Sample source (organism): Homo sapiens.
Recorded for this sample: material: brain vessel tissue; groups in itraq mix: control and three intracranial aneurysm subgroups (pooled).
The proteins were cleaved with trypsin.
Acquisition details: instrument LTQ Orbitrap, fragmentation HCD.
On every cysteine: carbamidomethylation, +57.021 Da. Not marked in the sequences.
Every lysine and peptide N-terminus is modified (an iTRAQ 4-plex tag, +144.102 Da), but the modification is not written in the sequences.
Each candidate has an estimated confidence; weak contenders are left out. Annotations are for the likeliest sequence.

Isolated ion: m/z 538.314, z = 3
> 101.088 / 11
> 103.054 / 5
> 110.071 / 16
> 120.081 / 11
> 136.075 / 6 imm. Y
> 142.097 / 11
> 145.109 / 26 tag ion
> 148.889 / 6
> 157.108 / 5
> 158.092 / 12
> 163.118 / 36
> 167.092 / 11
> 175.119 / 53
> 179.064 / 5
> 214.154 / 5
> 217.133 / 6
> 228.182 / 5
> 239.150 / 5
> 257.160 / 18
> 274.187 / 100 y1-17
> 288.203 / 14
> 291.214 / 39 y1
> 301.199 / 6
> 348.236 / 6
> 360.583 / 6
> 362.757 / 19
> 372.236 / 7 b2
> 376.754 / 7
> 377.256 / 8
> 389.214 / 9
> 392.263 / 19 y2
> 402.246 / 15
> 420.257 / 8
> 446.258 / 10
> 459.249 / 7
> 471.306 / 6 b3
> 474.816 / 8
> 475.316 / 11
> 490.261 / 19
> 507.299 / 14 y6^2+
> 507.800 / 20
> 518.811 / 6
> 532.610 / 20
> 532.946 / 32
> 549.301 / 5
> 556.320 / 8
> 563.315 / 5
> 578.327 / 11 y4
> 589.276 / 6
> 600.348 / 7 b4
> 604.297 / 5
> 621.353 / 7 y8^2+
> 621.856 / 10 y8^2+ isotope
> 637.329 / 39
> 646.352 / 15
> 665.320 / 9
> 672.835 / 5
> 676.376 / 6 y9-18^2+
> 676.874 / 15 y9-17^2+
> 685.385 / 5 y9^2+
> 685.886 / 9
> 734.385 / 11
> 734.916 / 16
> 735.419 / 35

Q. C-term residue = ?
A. That is lysine (K).

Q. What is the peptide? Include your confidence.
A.
#1 VQVEYKGETK (confidence 0.99)

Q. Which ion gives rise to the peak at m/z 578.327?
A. Peak at m/z 578.327, assigned y4: the last 4 residues (GETK), charge 1+.

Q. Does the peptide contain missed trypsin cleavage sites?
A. Yes; the enzyme missed 1, after K6.

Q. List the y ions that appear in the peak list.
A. y1, y2, y4, y6, y8 and y9.